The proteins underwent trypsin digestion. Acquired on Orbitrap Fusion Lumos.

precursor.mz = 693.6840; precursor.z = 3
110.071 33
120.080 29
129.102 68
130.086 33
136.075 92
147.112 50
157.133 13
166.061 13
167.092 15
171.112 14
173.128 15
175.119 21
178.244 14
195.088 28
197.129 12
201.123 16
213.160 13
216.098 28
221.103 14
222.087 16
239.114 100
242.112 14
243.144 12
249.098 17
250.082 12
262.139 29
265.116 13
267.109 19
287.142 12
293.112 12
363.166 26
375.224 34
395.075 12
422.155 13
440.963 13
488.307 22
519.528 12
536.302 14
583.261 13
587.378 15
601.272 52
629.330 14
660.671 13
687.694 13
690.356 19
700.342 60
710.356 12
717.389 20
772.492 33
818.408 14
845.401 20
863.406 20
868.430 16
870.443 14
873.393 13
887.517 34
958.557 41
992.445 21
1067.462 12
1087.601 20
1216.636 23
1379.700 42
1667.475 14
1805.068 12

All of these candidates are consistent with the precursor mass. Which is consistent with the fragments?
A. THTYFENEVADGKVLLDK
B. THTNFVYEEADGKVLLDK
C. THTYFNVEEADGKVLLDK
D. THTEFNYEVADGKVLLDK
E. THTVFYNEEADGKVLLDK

Option B. How many b and y ions match? 10 for A, 18 for B, 14 for C, 10 for D and 14 for E.

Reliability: 99%
Fragment ions: {"b2": 239.11, "immonium Y": 136.08, "y1-H2O": 129.10, "b6": 700.34, "b5": 601.27, "y1": 147.11, "y12": 1379.70, "y9": 958.56, "y8": 887.52, "y3": 375.22, "y7": 772.49, "y1-NH3": 130.09, "immonium H": 110.07, "immonium F": 120.08, "y2": 262.14, "int. TN": 216.10, "int. TNF": 363.17, "y11": 1216.64, "y4": 488.31, "b8": 992.45, "b7": 863.41, "b7-H2O": 845.40, "y10": 1087.60, "y12²⁺": 690.36, "y5": 587.38, "y15²⁺": 870.44, "b2-H2O": 221.10, "int. YEE": 422.16, "b5-H2O": 583.26, "int. VL": 213.16, "int. YE-CO": 265.12, "int. YE": 293.11}